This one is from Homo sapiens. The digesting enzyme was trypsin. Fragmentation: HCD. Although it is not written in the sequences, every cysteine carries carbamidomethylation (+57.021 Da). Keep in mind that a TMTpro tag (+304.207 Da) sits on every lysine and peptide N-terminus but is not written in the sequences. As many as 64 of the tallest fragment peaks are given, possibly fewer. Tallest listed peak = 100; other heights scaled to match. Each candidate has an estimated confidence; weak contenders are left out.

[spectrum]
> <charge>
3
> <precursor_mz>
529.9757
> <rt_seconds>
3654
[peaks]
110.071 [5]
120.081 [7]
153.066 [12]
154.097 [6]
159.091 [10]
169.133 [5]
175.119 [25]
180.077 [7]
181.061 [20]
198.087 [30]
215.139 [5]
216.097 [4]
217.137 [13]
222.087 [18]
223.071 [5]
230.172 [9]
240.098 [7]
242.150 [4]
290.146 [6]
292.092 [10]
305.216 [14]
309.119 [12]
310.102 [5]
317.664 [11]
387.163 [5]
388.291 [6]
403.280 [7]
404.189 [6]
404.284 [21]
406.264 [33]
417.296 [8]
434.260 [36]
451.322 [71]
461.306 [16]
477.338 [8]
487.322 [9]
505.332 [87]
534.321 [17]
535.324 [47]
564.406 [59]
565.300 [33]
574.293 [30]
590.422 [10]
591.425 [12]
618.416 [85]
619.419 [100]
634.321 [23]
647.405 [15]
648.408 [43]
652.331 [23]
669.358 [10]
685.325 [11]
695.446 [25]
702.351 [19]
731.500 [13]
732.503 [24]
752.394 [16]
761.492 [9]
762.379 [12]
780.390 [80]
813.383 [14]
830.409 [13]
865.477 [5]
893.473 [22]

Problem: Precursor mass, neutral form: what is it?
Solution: Neutral mass = 3 × (m/z − 1.00728) = 1586.905 Da.

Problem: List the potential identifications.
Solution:
  EMSQLMLK (0.99)

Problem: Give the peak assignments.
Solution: 451.322 -> y1 +K, 564.406 -> y2 +L, 695.446 -> y3 +M, 434.260 -> b1 +E, 565.300 -> b2 +M, 652.331 -> b3 +S, 780.390 -> b4 +Q, 893.473 -> b5 +L, 634.321 -> b3-H2O, 762.379 -> b4-H2O, 406.264 -> a1, 752.394 -> a4, 865.477 -> a5, 305.216 -> tag ion